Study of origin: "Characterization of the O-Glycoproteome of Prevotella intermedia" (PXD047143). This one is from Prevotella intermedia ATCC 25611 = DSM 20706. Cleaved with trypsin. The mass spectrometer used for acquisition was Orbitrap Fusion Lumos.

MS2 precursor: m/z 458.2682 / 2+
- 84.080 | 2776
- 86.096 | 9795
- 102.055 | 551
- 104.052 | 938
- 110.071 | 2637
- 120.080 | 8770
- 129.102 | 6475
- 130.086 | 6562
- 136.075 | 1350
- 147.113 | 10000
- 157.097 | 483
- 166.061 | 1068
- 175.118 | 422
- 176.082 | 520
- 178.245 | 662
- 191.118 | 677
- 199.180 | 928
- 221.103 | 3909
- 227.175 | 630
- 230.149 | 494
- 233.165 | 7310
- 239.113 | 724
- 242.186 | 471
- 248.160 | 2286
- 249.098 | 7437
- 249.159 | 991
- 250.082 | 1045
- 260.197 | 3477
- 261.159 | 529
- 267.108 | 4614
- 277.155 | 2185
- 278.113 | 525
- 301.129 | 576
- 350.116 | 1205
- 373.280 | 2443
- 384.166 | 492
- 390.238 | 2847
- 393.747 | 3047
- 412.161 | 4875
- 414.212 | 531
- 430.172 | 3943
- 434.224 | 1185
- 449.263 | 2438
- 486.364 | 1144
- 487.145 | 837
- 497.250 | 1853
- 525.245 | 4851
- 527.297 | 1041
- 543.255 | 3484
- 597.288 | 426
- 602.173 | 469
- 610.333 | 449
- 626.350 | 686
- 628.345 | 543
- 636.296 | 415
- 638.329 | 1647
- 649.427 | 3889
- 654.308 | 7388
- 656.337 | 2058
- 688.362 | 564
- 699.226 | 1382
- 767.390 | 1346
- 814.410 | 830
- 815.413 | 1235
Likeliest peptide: EHYILIK
Certainty: high
Mods: none
Matched intensity: 67%
Cleavages seen: 6 of 6
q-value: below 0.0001
Protein match: UDP-N-acetylmuramoyl-tripeptide--D-alanyl-D-alanine ligase (murF, A0A2A6EIR3)
Position in protein: 413-419
Taxon: Prevotella intermedia
Neutral mass: 914.522 Da
Annotation: imm K-NH3 84.080 | imm L/I 86.096 | a(1) 102.055 | imm H 110.071 | y(1)-H2O 129.102 | y(1)-NH3 130.086 | imm Y 136.075 | y(1) 147.113 | internal-IL-CO 199.180 | internal-IL 227.175 | a(2) 239.113 | y(2)-H2O 242.186 | b(2)-H2O 249.098 | internal-YI-CO 249.159 | y(2) 260.197 | b(2) 267.108 | internal-YI 277.155 | internal-HY 301.129 | y(3) 373.280 | internal-YIL 390.238 | y(6)²⁺ 393.747 | b(3)-H2O 412.161 | internal-HYI 414.212 | b(3) 430.172 | parent-H2O²⁺ 449.263 | y(4) 486.364 | b(4)-H2O 525.245 | internal-HYIL 527.297 | b(4) 543.255 | a(5) 628.345 | b(5)-H2O 638.329 | y(5) 649.427 | b(5) 656.337
Probably mixed in: FIGYGETK/2 at m/z 457.73, with y(2) 248.160 | b(2) 261.159 | y(4) 434.224 | y(5) 597.288 | y(6) 654.308 | y(7) 767.390